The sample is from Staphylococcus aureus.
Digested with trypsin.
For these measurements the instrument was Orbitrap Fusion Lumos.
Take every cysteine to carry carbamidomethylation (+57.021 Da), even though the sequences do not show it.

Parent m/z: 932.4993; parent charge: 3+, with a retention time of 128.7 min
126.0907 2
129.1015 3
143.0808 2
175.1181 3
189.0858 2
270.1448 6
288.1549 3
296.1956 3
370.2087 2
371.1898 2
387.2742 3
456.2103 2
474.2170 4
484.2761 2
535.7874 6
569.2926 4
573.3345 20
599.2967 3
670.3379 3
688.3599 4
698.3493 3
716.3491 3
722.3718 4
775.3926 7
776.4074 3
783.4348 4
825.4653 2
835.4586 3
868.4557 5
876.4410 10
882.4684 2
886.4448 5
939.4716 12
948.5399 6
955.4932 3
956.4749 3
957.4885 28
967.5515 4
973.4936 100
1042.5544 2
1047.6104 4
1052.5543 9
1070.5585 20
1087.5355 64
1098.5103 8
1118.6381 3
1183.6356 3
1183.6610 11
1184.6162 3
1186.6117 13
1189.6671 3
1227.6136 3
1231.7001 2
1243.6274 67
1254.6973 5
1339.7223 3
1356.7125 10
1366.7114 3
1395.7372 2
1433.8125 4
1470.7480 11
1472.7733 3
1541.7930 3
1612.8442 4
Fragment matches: 175.1181 (y1+ +R), 387.2742 (y3+ +VI), 573.3345 (y5+ +GE), 688.3599 (y6+ +D), 775.3926 (y7+ +S), 876.4410 (y8+ +T), 973.4936 (y9+ +P), 1087.5355 (y10+ +N), 1186.6117 (y11+ +V), 1243.6274 (y12+ +G), 1356.7125 (y13+ +L), 1470.7480 (y14+ +N), 1541.7930 (y15+ +A), 1612.8442 (y16+ +A), 189.0858 (b2+ +TS), 288.1549 (b3+ +V), 474.2170 (b5+ +AD), 716.3491 (b7+ +IE), 886.4448 (b8+ +K[Acetyl]), 957.4885 (b9+ +A), 1070.5585 (b10+ +I), 535.7874 (b10++), 1183.6610 (b11+ +I), 1254.6973 (b12+ +A), 955.4932 (y9-H2O+), 956.4749 (y9-NH3+), 670.3379 (y13-NH3++), 270.1448 (b3-H2O+), 456.2103 (b5-H2O+), 569.2926 (b6-H2O+), 868.4557 (b8-H2O+), 939.4716 (b9-H2O+), 1052.5543 (b10-H2O+), 143.0808 (AA internal), 370.2087 (IAAN internal), 371.1898 (EK[Acetyl]A internal), 484.2761 (IEK[Acetyl]A internal), 126.0907 (Imm-K(ac)-NH3)
Top hit: TSVADIEK[Acetyl]AIIAANLGVNPTSDGEVIR (0.90)
PTMs: acetylation on K8 | Molecular formula: C120H203N33O43 | Error: +1.7 ppm | Intensity explained: 84% | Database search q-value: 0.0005 | Neutral mass: 2794.476 Da | Order taken from the database: T1-S2, A4-D5, I6-E7, G23-E24, V25-I26